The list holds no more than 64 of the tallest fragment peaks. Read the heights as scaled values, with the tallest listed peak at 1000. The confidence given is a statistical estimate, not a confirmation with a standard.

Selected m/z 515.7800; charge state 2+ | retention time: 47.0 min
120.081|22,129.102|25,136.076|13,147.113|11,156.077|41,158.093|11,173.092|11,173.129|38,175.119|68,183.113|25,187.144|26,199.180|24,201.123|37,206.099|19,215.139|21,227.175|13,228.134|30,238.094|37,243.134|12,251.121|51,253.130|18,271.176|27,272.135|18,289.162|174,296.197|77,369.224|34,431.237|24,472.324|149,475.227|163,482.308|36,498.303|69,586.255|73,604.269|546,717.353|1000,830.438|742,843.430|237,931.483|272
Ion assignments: y1-NH3 at 158.093 | a2 at 173.129 | y1 at 175.119 | b2-H2O at 183.113 | int TI-CO at 187.144 | int IL-CO at 199.180 | b2 at 201.123 | int TI at 215.139 | int IL at 227.175 | int LE at 243.134 | y2-NH3 at 272.135 | y2 at 289.162 | b3-H2O at 296.197 | y4 at 475.227 | y5-H2O at 586.255 | y5 at 604.269 | y6 at 717.353 | y7 at 830.438 | y8 at 931.483
Top candidate: VTILEADNR
Confidence: 99%
Lower-ranked matches: none in contention
Modified residues: none; Molecular formula: C43H75N13O16; Calculated mass: 1029.5455 Da; Precursor mass error: -0.0 ppm; Matched intensity: 80%; Cleavages seen: 7 of 8; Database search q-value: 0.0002; Protein match: L-amino-acid oxidase (IL4I1, Q96RQ9); Location: 85-93; Measured neutral mass: 1029.545 Da; Order not fixed by the main ion series: A6-D7

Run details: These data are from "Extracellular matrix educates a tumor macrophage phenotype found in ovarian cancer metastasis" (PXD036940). Sample source (organism): Homo sapiens. Protease: trypsin. Data acquired on Q Exactive.